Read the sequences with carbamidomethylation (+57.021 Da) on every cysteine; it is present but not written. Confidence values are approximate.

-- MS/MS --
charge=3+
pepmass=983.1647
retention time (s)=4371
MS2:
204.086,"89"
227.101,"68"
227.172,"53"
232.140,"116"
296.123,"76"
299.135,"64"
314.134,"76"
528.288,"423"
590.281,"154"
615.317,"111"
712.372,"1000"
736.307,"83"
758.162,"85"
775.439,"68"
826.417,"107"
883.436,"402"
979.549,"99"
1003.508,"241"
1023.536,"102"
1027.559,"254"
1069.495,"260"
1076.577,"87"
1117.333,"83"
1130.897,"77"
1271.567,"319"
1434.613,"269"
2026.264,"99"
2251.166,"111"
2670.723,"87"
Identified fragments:
m/z 227.172: b2
m/z 232.140: y2
m/z 296.123: int PDT-H2O
m/z 299.135: int NPS
m/z 314.134: int PDT
m/z 528.288: y5
m/z 590.281: int PDTLY
m/z 615.317: y6
m/z 712.372: y7
m/z 826.417: y8
m/z 883.436: y9
m/z 1069.495: y11
m/z 1271.567: y13
m/z 1434.613: y14
Candidate peptides:
1. LIPDTLYSVNLVALYSDGEGNPSPAQGR with an M+1 precursor [favoured, 65%]
2. LIPDTLYSVN[Deamidated]LVALYSDGEGNPSPAQGR [outside chance, 25%]
Either deamidation, or the instrument picked a heavier isotope.
Source protein: Collagen alpha-1(XII) chain (COL12A1, Q99715)
Residues: 1994-2021
Measured neutral mass: 2946.472 Da (M+1 peak)

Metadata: Taxonomy: Homo sapiens. The sample: material: urine; method: MStern blot, Q Exactive, 75 min gradient, DDA. Protease used: trypsin. Fragmentation by HCD.